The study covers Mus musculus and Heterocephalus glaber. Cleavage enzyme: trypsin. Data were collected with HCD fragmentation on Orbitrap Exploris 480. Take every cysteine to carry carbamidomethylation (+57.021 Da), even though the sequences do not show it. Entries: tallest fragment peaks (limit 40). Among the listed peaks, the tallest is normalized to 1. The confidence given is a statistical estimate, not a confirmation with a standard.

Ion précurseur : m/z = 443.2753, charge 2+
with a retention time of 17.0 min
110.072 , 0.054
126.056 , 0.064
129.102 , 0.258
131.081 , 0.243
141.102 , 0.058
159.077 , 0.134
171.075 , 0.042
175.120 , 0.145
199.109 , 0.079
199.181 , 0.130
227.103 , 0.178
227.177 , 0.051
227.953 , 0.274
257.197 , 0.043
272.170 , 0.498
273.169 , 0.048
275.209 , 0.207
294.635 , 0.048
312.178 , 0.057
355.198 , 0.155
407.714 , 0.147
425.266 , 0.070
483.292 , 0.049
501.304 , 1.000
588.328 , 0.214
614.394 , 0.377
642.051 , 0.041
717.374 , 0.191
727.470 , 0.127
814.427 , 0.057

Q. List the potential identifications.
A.
1) SAIIPEKK	high

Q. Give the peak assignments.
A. 275.21 [y2], 501.30 [y4], 614.39 [y5], 727.47 [y6], 159.08 [b2], 129.10 [y1-18], 257.20 [y2-18], 483.29 [y4-18], 131.08 [a2], 199.11 [internal PE-28], 199.18 [internal II-28], 227.10 [internal PE], 227.18 [internal II], 355.20 [internal PEK]

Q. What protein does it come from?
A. STAM-binding protein (Stambp, Q9CQ26, Mus musculus), residues 82 to 89 (shared; other genes: 2).

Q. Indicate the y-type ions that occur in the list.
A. y2, y4, y5 and y6.

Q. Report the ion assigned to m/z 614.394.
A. m/z 614.394 is y5: the last 5 residues (IPEKK), charge 1+.

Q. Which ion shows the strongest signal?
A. The peak at m/z 501.304 is assigned to y4, which represents the last 4 residues (PEKK), charge 1+.